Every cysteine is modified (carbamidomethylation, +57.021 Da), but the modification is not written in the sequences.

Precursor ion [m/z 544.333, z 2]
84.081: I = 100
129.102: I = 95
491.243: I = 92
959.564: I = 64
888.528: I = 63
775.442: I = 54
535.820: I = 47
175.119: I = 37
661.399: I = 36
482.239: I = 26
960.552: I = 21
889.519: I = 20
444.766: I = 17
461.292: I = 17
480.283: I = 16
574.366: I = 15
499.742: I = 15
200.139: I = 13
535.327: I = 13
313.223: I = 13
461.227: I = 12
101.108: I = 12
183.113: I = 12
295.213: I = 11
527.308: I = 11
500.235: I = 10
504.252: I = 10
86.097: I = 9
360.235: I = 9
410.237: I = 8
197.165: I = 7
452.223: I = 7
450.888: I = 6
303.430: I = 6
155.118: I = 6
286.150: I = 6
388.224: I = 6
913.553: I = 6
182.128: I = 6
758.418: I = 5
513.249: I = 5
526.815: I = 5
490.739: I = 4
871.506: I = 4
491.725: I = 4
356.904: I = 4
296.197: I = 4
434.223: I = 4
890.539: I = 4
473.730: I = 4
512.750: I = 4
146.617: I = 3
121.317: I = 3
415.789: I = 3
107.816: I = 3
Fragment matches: 175.119 is y1 +R, 360.235 is y3 +GK, 574.366 is y5 +LT, 661.399 is y6 +S, 775.442 is y7 +N, 388.224 is y7++, 888.528 is y8 +L, 444.766 is y8++, 959.564 is y9 +A, 480.283 is y9++, 200.139 is b2 +KA, 313.223 is b3 +L, 913.553 is b9, 758.418 is y7-NH3, 871.506 is y8-NH3, 182.128 is b2-H2O, 183.113 is b2-NH3, 295.213 is b3-H2O, 296.197 is b3-NH3, 410.237 is b4-NH3, 101.108 is a1, 535.327 is precursor-H2O++, 535.820 is precursor-NH3++, 84.081 is K-NH3 immonium, 86.097 is L/I immonium
Proposed peptide: KALNSLTGKR, 99%
Monoisotopic mass: 1086.6509 Da; Matched intensity: 58%; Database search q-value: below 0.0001; Organism: Bacillus atrophaeus; Measured neutral mass: 1086.651 Da; Stretches of unproven order: L6-T7, G8-K9

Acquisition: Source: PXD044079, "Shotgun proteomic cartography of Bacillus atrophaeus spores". The analysed material came from Bacillus atrophaeus ATCC 9372. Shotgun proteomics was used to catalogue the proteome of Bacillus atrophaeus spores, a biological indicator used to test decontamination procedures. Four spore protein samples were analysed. Conditions of this sample: strain: ATCC 9372; material: spores; extract: SDS-PAGE single band, trypsin digest. Cleaved with trypsin. The mass spectrometer was Q Exactive HF.